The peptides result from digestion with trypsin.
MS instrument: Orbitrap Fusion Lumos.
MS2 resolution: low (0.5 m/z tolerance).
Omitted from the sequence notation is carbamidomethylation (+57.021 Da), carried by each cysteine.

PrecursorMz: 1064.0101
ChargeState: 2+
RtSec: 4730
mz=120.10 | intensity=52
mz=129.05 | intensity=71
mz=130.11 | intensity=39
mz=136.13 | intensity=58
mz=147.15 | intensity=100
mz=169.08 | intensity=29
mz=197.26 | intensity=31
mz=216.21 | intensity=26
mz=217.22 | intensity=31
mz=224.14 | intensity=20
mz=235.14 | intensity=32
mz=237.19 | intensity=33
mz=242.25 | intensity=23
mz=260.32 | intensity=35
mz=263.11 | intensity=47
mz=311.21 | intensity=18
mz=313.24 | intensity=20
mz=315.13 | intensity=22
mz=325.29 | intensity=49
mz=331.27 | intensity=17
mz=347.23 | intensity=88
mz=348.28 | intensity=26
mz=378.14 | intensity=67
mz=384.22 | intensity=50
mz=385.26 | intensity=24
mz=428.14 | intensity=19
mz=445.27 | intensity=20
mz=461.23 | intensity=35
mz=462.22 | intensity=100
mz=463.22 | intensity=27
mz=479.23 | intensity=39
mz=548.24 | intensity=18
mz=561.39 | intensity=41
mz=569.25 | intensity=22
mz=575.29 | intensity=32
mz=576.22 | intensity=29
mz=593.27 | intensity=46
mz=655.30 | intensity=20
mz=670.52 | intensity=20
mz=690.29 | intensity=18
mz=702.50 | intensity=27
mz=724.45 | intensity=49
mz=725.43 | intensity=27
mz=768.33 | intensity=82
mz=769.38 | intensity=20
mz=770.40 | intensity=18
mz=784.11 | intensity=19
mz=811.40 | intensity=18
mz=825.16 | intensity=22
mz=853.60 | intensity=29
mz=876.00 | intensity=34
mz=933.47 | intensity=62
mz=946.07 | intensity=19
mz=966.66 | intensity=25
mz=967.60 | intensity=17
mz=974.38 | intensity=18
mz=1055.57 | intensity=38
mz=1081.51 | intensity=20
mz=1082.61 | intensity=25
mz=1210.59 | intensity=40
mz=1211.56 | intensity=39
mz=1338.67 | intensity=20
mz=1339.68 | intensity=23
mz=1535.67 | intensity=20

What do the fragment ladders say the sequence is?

Converting the precursor at m/z 1064.0101 (2+) to neutral mass gives 2126.006 Da.

y ions in order from the C-terminus, measured from water plus a proton (19.018):
y1 147.15: +128.13 = K/Q
y2 260.32: +113.17 = L/I
y3 347.23: +86.91 = S
y4 462.22: +114.99 = D
y5 561.39: +99.17 = V
y6 724.45: +163.06 = Y
y7 853.60: +129.15 = E
y8 966.66: +113.06 = L/I
y9 1081.51: +114.85 = D
y10 1210.59: +129.08 = E
y11 1338.67: +128.08 = K/Q
Beyond the last y ion, up to the whole peptide (MH+): 788.34 = a gap, not read here

b series, reading in from the N-terminus, initial value a proton (1.007):
b2 263.11: +262.10 = a gap that fits D + F, or D + M(+15.99), or M + M, or V + Y (order open)
b3 378.14: +115.03 = D
b4 479.23: +101.09 = T
b5 593.27: +114.04 = N
b6 690.29: +97.02 = P

The complement of y 1338.67 lies 99.06 from b 690.29: V

Partial sequence: <262.10>DTNPV(K/Q)EDLEYVDSL(K/Q). Mass does not tell L from I, so L stands for either.

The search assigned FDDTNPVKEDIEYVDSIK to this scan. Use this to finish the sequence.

Gap 262.10 -> FD (262.095)
The whole peptide comes to 2126.006 Da, against 2126.006 measured.

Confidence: secure
Fragment ions: 147.15 -> y1, 260.32 -> y2, 347.23 -> y3, 462.22 -> y4, 561.39 -> y5, 724.45 -> y6, 853.60 -> y7, 966.66 -> y8, 1081.51 -> y9, 1210.59 -> y10, 1338.67 -> y11, 825.16 -> y14²⁺, 263.11 -> b2, 378.14 -> b3, 479.23 -> b4, 593.27 -> b5, 690.29 -> b6, 702.50 -> b12²⁺, 784.11 -> b13²⁺, 129.05 -> y1-H2O, 242.25 -> y2-H2O, 445.27 -> y4-NH3, 461.23 -> b4-H2O, 575.29 -> b5-H2O, 235.14 -> a2, 136.13 -> imm. Y, 463.22 -> y4 iso1, 725.43 -> y6 iso1, 967.60 -> y8 iso1